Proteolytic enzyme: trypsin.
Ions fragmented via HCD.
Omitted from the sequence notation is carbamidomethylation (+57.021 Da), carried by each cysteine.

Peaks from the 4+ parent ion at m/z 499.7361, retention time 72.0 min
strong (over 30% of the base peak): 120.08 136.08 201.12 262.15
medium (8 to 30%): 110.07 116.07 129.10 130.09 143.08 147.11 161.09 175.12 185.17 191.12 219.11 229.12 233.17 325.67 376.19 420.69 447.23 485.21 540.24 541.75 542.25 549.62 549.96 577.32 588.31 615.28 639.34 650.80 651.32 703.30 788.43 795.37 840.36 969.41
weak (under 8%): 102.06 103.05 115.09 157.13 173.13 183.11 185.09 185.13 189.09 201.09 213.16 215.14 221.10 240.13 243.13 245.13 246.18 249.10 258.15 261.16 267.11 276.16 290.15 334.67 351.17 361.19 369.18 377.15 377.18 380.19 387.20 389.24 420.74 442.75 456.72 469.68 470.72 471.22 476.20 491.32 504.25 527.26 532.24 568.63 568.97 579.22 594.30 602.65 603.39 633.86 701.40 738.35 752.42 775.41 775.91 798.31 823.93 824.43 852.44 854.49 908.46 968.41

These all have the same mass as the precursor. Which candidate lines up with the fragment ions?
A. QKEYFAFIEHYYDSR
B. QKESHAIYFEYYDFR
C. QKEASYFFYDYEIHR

A
For the b and y ions, the match counts are 12 for A, 2 for B and 1 for C.

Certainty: confident, 99%
Assigned peaks:
imm. F	120.08
y2	262.15
imm. Y	136.08
y5	703.30
y6++	420.69
imm. H	110.07
y9++	615.28
y7	969.41
y6	840.36
y4	540.24
y8++ M+1	542.25
y10++	650.80
y8++	541.75
y1	175.12
y7++	485.21
b2-NH3	240.13
y7-H2O++	476.20
b4-NH3	532.24
b3-NH3	369.18
internal HYYD	579.22
imm. E	102.06
internal FIEH	527.26
internal IEH	380.19
y3	377.18
b3-NH3++	185.09